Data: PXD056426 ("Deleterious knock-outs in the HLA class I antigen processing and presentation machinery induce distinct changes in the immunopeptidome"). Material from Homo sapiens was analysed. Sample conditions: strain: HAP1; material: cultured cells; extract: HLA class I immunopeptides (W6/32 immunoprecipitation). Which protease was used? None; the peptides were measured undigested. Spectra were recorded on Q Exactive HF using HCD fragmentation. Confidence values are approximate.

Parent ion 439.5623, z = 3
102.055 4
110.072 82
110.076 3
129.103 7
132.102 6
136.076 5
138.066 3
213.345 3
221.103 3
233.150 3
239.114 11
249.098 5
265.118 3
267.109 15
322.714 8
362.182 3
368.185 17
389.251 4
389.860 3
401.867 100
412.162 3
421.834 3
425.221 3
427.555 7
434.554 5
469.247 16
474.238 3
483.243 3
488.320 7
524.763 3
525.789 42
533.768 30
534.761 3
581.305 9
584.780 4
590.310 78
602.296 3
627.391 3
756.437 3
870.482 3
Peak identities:
132.102 y1 +L
233.150 y2 +T
389.251 y3 +R
488.320 y4 +V
322.714 y5^2 +R
525.789 y8^2 +YNE
590.310 y9^2 +E
267.109 b2 +HE
627.391 y5-17
756.437 y6-17
870.482 y7-17
581.305 y9-18^2
249.098 b2-18
412.162 b3-18
533.768 b8-18^2
584.780 b9-17^2
239.114 a2
102.055 imm. E
110.072 imm. H
136.076 imm. Y
Top candidate: HEYNERVRTL (confidence 0.99)
Modified residues: none; Formula: C56H89N19O18; Theoretical neutral mass: 1315.6633 Da; Error: +1.3 ppm; Share of listed intensity explained: 63%; Order not fixed by the main ion series: Y3-E5